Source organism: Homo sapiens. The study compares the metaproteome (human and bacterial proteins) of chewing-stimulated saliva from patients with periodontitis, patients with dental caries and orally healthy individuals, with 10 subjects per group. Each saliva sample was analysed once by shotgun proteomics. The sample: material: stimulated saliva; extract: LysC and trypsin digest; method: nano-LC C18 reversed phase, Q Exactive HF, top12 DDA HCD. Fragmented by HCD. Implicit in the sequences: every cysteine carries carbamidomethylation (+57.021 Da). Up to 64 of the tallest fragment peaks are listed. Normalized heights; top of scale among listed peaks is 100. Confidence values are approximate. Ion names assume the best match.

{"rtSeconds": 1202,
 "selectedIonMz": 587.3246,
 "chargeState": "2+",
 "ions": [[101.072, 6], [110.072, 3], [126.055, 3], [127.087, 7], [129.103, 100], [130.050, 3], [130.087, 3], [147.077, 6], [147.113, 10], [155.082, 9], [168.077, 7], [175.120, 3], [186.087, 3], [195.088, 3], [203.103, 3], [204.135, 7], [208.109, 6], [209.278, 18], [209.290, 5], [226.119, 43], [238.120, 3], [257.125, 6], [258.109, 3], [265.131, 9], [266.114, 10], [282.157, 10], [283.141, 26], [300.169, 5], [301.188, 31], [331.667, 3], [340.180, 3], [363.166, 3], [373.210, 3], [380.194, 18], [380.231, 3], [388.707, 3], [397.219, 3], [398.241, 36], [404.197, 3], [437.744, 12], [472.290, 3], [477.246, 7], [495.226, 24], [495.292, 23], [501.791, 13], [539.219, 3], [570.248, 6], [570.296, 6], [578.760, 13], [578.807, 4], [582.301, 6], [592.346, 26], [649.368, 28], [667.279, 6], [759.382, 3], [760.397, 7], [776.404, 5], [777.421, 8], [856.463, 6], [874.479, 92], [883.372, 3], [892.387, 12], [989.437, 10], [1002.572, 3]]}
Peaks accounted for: {"101.072": "Q immonium", "127.087": "int(GP-CO)", "129.103": "y1-H2O", "130.087": "y1-NH3", "147.113": "y1", "155.082": "int(GP)", "186.087": "int(QG)", "204.135": "y2", "226.119": "int(PQ)", "282.157": "b3-H2O", "283.141": "b3-NH3", "300.169": "b3", "301.188": "y3", "331.667": "b7-NH3 2+", "340.180": "b7 2+", "380.194": "b4-NH3", "380.231": "y4-H2O", "388.707": "b8 2+", "397.219": "b4", "398.241": "y4", "437.744": "y9 2+", "477.246": "b10-NH3 2+", "495.292": "y5", "501.791": "y10 2+", "578.807": "p-NH3 2+", "582.301": "b6", "592.346": "y6", "649.368": "y7", "759.382": "b8-NH3", "760.397": "y8-NH3", "776.404": "b8", "777.421": "y8", "874.479": "y9", "1002.572": "y10"}
Rank 1: GNKPQGPPPPGK, confident
Molecular formula: C52H84N16O15; Error: +3.8 ppm; Cleavages seen: 10 of 11; Neutral mass: 1172.635 Da; Stretches of unproven order: G1-N2